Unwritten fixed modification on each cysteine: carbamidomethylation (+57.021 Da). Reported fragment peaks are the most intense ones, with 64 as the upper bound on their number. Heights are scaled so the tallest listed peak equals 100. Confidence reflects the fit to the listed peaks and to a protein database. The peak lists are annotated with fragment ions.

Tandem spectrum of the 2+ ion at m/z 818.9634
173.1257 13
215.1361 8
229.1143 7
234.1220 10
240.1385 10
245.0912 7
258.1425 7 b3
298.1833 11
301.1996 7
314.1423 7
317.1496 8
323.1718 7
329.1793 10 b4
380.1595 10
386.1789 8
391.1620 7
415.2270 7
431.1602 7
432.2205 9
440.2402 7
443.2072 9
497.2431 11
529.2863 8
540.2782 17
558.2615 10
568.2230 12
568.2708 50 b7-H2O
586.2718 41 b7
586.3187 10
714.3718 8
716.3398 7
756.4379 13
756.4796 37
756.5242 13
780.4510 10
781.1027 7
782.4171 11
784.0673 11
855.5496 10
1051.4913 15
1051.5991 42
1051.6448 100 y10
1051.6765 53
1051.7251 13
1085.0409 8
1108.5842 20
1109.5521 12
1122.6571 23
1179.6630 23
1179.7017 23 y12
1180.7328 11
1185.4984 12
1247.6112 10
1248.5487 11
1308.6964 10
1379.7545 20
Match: GTVAEGAPVVPISAQLK
ID confidence: strong
Not ruled out: none in contention
Mods: none | Formula: C73H125N19O23 | Calculated monoisotopic mass: 1635.9196 Da | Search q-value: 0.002 | Neutral mass: 1635.912 Da

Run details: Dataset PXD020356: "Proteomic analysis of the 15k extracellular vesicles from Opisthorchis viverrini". The biological material was derived from Opisthorchis viverrini. The study characterises the proteome of the larger extracellular vesicles (microvesicles pelleting at 15,000 g) released by the liver fluke Opisthorchis viverrini. Vesicles were split into surface-exposed peptides, luminal cargo and membrane-associated proteins, and each fraction was analysed by LC-MS/MS. Recorded for this sample: material: extracellular vesicles pelleting at 15,000 g (microvesicles); extract: EV cargo (luminal) proteins. Cleaved with trypsin. Measured on TripleTOF 6600.